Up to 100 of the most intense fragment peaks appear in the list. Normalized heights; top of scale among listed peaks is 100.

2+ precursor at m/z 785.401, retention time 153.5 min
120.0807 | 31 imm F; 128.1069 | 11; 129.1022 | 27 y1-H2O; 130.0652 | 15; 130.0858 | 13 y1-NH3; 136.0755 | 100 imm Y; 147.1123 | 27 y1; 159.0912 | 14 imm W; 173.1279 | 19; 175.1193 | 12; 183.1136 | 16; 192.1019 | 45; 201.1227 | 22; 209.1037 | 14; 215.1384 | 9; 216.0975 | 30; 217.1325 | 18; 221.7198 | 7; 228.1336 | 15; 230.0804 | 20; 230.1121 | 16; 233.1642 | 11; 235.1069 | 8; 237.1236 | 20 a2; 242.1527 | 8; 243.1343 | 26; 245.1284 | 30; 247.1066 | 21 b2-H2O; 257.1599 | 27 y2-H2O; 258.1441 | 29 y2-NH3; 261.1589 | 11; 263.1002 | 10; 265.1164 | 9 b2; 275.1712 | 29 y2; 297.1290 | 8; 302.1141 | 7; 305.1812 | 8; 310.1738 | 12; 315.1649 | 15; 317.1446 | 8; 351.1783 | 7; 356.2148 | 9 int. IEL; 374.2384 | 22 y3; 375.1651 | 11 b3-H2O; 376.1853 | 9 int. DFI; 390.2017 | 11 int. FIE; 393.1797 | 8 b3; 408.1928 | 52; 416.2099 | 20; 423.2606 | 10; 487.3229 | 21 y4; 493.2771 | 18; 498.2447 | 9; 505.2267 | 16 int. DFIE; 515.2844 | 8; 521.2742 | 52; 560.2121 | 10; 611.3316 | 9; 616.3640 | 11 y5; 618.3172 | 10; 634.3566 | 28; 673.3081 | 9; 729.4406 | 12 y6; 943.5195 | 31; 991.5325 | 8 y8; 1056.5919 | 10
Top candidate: YTQWDFIELVQK, probability 99%
Elemental formula: C75H108N16O21
Theoretical neutral mass: 1568.7875 Da
Bonds covered: 9 of 11
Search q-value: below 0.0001
Taxon: Proteus mirabilis
Another precursor seems to contribute: VTSQVIPFYLIYK, charge 2, m/z 785.95; its peaks: 201.12: b2 | 310.17: y2 | 416.21: b4 | 423.26: y3 | 515.28: b5 | 943.52: y7

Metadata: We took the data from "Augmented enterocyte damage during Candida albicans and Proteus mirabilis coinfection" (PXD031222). The study's record names Candida albicans and Proteus mirabilis HI4320. The sample: strain: HI4320; medium: KBM cell culture medium; treatment: none (unconditioned medium); time: 5 h. The peptides result from digestion with trypsin. MS instrument: Q Exactive HF.